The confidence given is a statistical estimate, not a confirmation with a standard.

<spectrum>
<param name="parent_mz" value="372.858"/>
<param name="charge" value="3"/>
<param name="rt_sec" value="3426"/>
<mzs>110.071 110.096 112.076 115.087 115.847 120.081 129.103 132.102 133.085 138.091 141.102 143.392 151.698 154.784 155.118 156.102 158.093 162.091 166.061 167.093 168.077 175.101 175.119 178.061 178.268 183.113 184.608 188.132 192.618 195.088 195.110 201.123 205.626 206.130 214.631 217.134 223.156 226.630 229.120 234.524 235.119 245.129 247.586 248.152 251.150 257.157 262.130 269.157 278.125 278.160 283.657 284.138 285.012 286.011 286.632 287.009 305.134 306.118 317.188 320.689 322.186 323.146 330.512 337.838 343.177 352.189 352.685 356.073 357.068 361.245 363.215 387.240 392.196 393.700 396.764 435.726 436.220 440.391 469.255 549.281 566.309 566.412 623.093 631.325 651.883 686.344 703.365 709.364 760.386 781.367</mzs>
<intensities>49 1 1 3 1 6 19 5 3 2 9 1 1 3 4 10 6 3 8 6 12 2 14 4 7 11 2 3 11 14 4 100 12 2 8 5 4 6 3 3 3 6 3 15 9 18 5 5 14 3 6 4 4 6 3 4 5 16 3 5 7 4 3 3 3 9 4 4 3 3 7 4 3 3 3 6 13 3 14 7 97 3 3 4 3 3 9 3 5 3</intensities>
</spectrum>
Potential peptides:
- DIQGHPFFR, 99%
Theoretical neutral mass: 1115.5512 Da | Matched intensity: 50% | Species: Homo sapiens | Stretches of unproven order: D1-I2
Ions assigned:
ion	m/z
y1	175.119
y2	322.186
y3	469.255
y4	566.309
y4^2	283.657
y5	703.365
y5^2	352.189
y6	760.386
b2	229.120
y1-NH3	158.093
y4-NH3	549.281
y5-NH3	686.344
a2	201.123
int(GH-CO)	167.093
int(GH)	195.088
int(PF-CO)	217.134
int(HP)	235.119
int(PF)	245.129
int(QGH)	323.146
int(PFF)	392.196
immonium H	110.071
immonium F	120.081

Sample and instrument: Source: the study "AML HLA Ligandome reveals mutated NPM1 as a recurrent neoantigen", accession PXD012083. The sample was obtained from Homo sapiens. Cell lysis, HLA class I capture with W6/32 or HLA-DR capture with L243 on Protein A Sepharose, acetic acid elution, MWCO filtration, C18 StageTip desalting; nanoLC-MS/MS on in-house C18 columns, Orbitrap Elite (patients) or Fusion Lumos (cell lines). Recorded for this sample: clinical group: acute myeloid leukemia; extract: HLA-bound peptides (immunoprecipitation). Which protease was used? None; the peptides were measured undigested. Fragmentation was carried out by HCD.